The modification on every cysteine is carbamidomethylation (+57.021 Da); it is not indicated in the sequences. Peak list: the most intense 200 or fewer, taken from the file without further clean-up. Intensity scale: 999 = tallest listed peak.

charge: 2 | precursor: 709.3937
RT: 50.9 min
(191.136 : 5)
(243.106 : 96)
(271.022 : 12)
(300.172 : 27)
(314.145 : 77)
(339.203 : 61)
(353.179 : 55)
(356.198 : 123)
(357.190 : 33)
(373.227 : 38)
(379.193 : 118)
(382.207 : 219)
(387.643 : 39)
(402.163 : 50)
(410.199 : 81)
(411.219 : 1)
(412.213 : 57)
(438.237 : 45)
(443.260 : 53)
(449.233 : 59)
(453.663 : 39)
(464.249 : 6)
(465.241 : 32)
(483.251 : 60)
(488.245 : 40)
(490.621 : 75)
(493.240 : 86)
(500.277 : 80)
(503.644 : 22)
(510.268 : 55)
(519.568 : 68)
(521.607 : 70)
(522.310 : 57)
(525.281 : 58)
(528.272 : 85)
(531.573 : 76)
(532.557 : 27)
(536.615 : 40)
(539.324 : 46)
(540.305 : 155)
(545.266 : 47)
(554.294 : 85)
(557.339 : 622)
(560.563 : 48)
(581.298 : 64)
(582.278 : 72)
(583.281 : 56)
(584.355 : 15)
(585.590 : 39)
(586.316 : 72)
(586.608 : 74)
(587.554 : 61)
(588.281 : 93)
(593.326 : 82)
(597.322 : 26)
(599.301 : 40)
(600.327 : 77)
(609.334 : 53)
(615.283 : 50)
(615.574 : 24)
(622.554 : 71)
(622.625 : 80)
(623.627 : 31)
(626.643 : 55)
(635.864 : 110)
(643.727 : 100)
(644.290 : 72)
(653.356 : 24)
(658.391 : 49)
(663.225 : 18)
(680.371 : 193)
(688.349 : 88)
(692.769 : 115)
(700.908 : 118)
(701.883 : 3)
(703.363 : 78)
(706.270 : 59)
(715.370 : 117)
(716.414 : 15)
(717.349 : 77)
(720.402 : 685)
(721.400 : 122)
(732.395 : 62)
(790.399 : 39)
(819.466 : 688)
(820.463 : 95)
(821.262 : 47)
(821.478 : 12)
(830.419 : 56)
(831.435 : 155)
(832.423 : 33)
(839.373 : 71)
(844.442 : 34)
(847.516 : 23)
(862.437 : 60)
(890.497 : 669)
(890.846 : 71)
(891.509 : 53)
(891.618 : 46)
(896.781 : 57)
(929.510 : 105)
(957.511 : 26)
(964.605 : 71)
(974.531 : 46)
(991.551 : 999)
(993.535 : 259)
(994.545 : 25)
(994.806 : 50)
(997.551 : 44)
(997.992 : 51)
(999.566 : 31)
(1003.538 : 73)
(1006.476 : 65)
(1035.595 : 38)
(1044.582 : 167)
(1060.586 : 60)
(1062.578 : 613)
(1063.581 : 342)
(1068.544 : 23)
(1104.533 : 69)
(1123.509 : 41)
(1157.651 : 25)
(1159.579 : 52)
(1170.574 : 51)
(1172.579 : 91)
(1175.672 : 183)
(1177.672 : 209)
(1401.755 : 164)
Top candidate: GGQLATAVYPATLR 0.99
Modified residues: none | Error: +0.2 ppm | Share of listed intensity explained: 52% | Bond coverage: 7 of 13 | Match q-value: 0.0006 | Neutral mass: 1416.773 Da
Explained peaks: b3 = 243.106 | b4 = 356.198 | b5-NH3 = 410.199 | y4-NH3 = 443.260 | a6 = 500.277 | b6-H2O = 510.268 | b6 = 528.272 | y5-H2O = 539.324 | y5-NH3 = 540.305 | y5 = 557.339 | b7-H2O = 581.298 | b7-NH3 = 582.278 | b7-NH3 isotope = 583.281 | b7 = 599.301 | b8-H2O = 680.371 | y6-NH3 = 703.363 | y6 = 720.402 | y6 isotope = 721.400 | y7 = 819.466 | y7 isotope = 820.463 | y8 = 890.497 | y9-NH3 = 974.531 | y9 = 991.551 | y10-H2O = 1044.582 | y10 = 1062.578 | y10 isotope = 1063.581 | y11-H2O = 1157.651 | y11 = 1175.672

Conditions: The protease used was trypsin. Mass spectrometer: timsTOF Pro.